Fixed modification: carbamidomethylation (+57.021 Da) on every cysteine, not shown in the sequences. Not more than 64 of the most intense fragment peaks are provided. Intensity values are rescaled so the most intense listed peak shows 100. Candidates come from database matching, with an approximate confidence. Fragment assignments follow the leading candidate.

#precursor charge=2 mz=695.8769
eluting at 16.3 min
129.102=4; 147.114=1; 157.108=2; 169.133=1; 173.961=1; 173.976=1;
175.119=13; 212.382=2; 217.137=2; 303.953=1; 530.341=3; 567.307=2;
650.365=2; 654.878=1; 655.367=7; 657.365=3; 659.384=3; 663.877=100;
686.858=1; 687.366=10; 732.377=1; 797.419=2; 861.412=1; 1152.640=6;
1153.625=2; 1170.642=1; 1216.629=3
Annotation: 663.877 [precursor-CH4SO²⁺], 175.119 [y1], 687.366 [precursor-NH3²⁺], 1152.640 [b11-CH4SO], 659.384 [y6], 1216.629 [b11], 530.341 [y5], 157.108 [y1-H2O], 797.419 [b7-CH4SO], 1170.642 [y11-CH4SO], 861.412 [b7], 732.377 [b6]
ID: RM(ox)SLVEEGAVKR
Probability correct: 0.90
Elemental formula: C57H103N19O19S | Theoretical neutral mass: 1389.7398 Da | Mass error: -0.4 ppm | Explained intensity: 83% | Cleavages seen: 3 of 11 | Neutral mass: 1389.739 Da

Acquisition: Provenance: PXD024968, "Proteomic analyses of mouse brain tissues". Sample: Mus musculus. Tissue proteins run briefly into an SDS-PAGE gel, single band excised, trypsin digested; label-free shotgun LC-MS/MS on a Q Exactive HF; Mascot search against mouse SwissProt. For digestion, trypsin was used. For these measurements the instrument was Q Exactive HF and fragmentation was done by HCD.